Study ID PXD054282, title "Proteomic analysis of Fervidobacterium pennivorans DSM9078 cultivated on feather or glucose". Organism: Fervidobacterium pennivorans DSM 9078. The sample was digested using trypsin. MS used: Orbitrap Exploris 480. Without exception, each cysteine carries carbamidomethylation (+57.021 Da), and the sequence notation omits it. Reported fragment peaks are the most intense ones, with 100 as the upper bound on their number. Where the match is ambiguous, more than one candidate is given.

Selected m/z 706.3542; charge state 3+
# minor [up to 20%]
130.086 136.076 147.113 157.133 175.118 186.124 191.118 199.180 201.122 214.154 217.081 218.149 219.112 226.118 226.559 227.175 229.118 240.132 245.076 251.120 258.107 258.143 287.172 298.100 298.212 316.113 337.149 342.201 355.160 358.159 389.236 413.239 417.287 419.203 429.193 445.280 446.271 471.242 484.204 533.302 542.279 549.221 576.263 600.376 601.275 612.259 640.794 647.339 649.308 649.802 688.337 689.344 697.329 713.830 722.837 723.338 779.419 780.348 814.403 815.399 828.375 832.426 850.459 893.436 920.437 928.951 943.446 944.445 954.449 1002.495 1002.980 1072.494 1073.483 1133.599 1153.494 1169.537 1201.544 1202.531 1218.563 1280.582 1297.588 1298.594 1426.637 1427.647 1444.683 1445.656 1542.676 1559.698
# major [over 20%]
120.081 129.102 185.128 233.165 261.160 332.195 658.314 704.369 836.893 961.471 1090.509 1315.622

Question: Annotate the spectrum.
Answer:
| m/z | ion |
|---|---|
| 147.113 | y1 |
| 446.271 | y4 |
| 533.302 | y5 |
| 647.339 | y6 |
| 704.369 | y7 |
| 832.426 | y8 |
| 961.471 | y9 |
| 1090.509 | y10 |
| 1218.563 | y11 |
| 1315.622 | y12 |
| 658.314 | y12++ |
| 722.837 | y13++ |
| 1559.698 | y14 |
| 780.348 | y14++ |
| 836.893 | y15++ |
| 893.436 | y16++ |
| 928.951 | y17++ |
| 1002.495 | y18++ |
| 261.160 | b2 |
| 332.195 | b3 |
| 445.280 | b4 |
| 129.102 | y1-H2O |
| 130.086 | y1-NH3 |
| 815.399 | y8-NH3 |
| 943.446 | y9-H2O |
| 944.445 | y9-NH3 |
| 1072.494 | y10-H2O |
| 1073.483 | y10-NH3 |
| 1201.544 | y11-NH3 |
| 601.275 | y11-NH3++ |
| 1298.594 | y12-NH3 |
| 649.308 | y12-H2O++ |
| 649.802 | y12-NH3++ |
| 1426.637 | y13-H2O |
| 1427.647 | y13-NH3 |
| 713.830 | y13-H2O++ |
| 1542.676 | y14-NH3 |
| 828.375 | y15-NH3++ |
| 920.437 | y17-NH3++ |
| 233.165 | a2 |
| 417.287 | a4 |
| 157.133 | AL-CO internal |
| 185.128 | AL internal |
| 186.124 | GK internal |
| 191.118 | FA-CO internal |
| 199.180 | LL-CO internal |
| 201.122 | LD-CO internal |
| 217.081 | DE-CO internal |
| 219.112 | FA internal |
| 226.118 | PQ internal |
| 227.175 | LL internal |
| 229.118 | LD internal |
| 245.076 | DE internal |
| 258.107 | QE internal |
| 298.212 | ALL internal |
| 337.149 | EPQ-H2O internal |
| 342.201 | LLD internal |
| 355.160 | EPQ internal |
| 358.159 | LDE internal |
| 413.239 | ALLD internal |
| 471.242 | LLDE internal |
| 484.204 | EPQE internal |
| 612.259 | PQEEQ internal |
| 120.081 | immonium F |
| 723.338 | y13++ M+1 |

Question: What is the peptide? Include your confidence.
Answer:
* IFALLDEPQEEQGNSNGKK	0.99

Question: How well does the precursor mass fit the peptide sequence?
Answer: The m/z should be 706.3552 in theory, so the error is -1.4 ppm.

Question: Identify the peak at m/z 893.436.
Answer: m/z 893.436 is identified as y16++, representing the last 16 residues (LLDEPQEEQGNSNGKK), charge 2+.

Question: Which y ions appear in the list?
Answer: y1, y4, y5, y6, y7, y8, y9, y10, y11, y12, y13, y14, y15, y16, y17 and y18.

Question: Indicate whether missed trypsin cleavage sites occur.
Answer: The missed-cleavage count is 1, with no cut after K18.